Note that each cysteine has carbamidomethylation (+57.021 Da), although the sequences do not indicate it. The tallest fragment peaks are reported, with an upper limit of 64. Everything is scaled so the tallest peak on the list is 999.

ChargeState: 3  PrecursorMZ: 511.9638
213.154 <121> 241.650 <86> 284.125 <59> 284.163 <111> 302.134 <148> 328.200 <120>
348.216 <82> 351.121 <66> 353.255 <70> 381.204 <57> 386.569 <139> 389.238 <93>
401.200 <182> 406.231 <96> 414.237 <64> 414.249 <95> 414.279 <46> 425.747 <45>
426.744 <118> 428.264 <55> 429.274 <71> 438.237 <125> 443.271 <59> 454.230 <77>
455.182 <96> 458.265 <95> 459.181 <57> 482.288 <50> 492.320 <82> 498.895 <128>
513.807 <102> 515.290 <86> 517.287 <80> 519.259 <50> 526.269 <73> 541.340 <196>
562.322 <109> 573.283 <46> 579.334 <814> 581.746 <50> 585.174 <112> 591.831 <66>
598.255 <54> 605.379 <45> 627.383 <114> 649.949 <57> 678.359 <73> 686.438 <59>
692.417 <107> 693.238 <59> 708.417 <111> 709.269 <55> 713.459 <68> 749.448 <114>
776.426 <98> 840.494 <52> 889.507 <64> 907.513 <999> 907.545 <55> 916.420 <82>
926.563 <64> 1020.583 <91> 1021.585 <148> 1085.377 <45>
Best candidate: LVDSVIGTGIPHLGR - very high, 99%
Molecular formula: C68H116N20O20
Monoisotopic mass: 1532.8675 Da
From protein: Inositol-1-monophosphatase (BruAb1_1696, Q57BG9)
Order taken from the database: L1-V5, H12-R15
Marked peaks: 482.29: y4, 241.65: y4++, 579.33: y5, 692.42: y6, 749.45: y7, 425.75: y8++, 907.51: y9, 1020.58: y10, 627.38: b6, 328.20: y3-NH3, 889.51: y9-H2O, 284.13: VDS-H2O internal, 302.13: VDS internal

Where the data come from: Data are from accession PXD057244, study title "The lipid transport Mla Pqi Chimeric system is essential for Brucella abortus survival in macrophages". Sample from Brucella abortus. The study characterises Mpc, a lipid transport complex with homology to the Mla and Pqi systems, in Brucella abortus, looking at its roles in envelope stress tolerance, macrophage survival and outer membrane vesicle lipid composition. This proteomics dataset is a Strep-tag pull-down of MpcA from a strain carrying chromosomal MpcA-StrepTag, used to identify its interaction partners. The sample: material: cell lysate; extract: Strep-tag affinity pull-down of MpcA (MagStrep XT beads). Peptides were generated by digestion with trypsin. Acquired on timsTOF Pro.